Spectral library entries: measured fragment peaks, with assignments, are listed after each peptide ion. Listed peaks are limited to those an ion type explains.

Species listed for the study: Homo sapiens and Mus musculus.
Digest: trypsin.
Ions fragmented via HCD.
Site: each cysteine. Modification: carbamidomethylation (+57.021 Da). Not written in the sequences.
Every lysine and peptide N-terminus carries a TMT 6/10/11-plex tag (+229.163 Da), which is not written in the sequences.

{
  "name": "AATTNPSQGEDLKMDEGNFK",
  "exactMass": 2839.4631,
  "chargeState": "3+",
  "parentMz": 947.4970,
  "mz_values": [230.170, 273.212, 301.208, 344.250, 372.244, 376.275, 473.292, 523.343, 556.330, 574.340, 660.388, 670.372, 688.381, 694.406, 717.415, 770.431, 805.437, 823.447, 872.473, 920.979, 938.476, 941.823, 1000.517, 1069.515, 1077.047, 1270.642, 1301.608],
  "intensity_values": [999, 143, 284, 100, 268, 228, 218, 93, 56, 163, 85, 72, 409, 136, 47, 187, 52, 204, 74, 49, 89, 60, 56, 118, 72, 54, 89],
  "ann": ["tag ion", "a1", "b1", "a2", "b2", "y1", "b3", "y2", "b4-H2O", "b4", "a5", "b5-H2O", "b5", "y4", "int. DLKM", "y9²⁺", "y5-H2O", "y5", "b7", "y12²⁺", "y6", "p-NH3³⁺", "b8", "y7", "y15²⁺", "y19²⁺", "b11"]
}
Conf.: very strong

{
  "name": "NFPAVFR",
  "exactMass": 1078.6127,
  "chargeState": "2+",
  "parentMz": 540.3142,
  "mz_values": [120.081, 158.092, 175.119, 230.170, 268.166, 305.161, 316.218, 344.213, 463.286, 491.283, 531.802, 572.320, 589.346, 631.377, 659.371, 730.443, 736.413, 758.440, 905.507],
  "intensity_values": [229, 203, 999, 633, 98, 299, 102, 412, 216, 563, 127, 102, 322, 122, 738, 203, 175, 436, 175],
  "ann": ["imm(F)", "y1-NH3", "y1", "tag ion", "int. PAV", "y2-NH3", "a1", "b1", "a2", "b2", "p-NH3²⁺", "y5-NH3", "y5", "a4", "b4", "a5", "y6", "b5", "b6"]
}
Conf.: very strong

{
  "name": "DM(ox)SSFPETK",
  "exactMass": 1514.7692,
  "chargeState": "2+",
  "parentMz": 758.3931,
  "mz_values": [230.169, 317.201, 345.197, 376.275, 477.321, 602.299, 703.414, 726.391, 813.358, 850.484, 937.517],
  "intensity_values": [619, 247, 200, 221, 189, 179, 443, 999, 70, 87, 107],
  "ann": ["tag ion", "a1", "b1", "y1", "y2", "b4-CH4SO", "y4", "p-CH4SO²⁺", "b5", "y5", "y6"]
}
Conf.: very strong

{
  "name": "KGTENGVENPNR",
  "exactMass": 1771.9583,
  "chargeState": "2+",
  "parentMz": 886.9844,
  "mz_values": [175.119, 212.102, 230.170, 272.135, 369.187, 386.215, 483.235, 500.258, 523.308, 572.841, 587.424, 637.361, 694.382, 785.391, 799.921, 874.534, 877.974, 878.469, 899.434, 1144.682, 1186.538, 1273.725, 1387.755],
  "intensity_values": [560, 162, 999, 198, 320, 481, 220, 882, 290, 174, 487, 268, 275, 187, 194, 349, 363, 985, 291, 243, 242, 308, 452],
  "ann": ["y1", "int. NP", "tag ion", "y2-NH3", "y3-NH3", "y3", "y4-NH3", "y4", "b6²⁺", "b7²⁺", "b1", "b8²⁺", "b9²⁺", "y7", "b11²⁺", "b4", "p-H2O²⁺", "p-NH3²⁺", "y8", "b7", "y11", "b8", "b9"]
}
Conf.: very strong

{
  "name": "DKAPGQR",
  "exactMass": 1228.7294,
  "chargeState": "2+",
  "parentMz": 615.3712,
  "mz_values": [175.119, 230.170, 345.197, 443.277, 457.249, 528.299, 606.364, 606.864, 773.484, 885.556],
  "intensity_values": [371, 999, 273, 942, 218, 242, 206, 857, 156, 273],
  "ann": ["y1", "tag ion", "b1", "y6²⁺", "y4", "y5", "p-H2O²⁺", "p-NH3²⁺", "b3", "y6"]
}
Conf.: strong